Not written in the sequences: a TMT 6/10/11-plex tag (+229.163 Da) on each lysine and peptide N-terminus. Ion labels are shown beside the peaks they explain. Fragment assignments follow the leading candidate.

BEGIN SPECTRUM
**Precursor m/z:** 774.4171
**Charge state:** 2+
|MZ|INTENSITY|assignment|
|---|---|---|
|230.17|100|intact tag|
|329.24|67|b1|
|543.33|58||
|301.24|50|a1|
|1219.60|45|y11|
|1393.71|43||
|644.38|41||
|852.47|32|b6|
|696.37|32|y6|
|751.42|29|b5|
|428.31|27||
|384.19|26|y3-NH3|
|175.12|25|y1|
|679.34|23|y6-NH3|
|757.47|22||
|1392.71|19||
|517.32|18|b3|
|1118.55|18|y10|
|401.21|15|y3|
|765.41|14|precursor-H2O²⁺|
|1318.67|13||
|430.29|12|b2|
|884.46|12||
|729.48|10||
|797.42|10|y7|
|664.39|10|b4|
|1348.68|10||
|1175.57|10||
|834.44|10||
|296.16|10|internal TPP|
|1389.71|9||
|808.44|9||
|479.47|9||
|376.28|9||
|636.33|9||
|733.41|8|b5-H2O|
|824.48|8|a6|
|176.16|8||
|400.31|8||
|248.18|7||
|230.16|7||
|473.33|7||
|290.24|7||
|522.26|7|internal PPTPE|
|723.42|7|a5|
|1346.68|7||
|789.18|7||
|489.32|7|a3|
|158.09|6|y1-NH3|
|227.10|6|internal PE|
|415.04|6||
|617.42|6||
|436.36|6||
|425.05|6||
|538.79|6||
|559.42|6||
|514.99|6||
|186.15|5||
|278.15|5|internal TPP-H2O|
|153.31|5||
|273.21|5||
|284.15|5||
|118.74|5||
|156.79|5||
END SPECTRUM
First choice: VTSFSTPPTPER
Reliability: almost certain, 99%
Monoisotopic mass: 1546.8194 Da | Mass error: +0.2 ppm | Explained intensity: 57% | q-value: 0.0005 | Precursor neutral mass: 1546.820 Da

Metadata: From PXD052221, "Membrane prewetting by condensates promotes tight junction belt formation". The sample derives from Canis lupus familiaris. For digestion, trypsin was used. What were the spectra measured on? Orbitrap Fusion Lumos.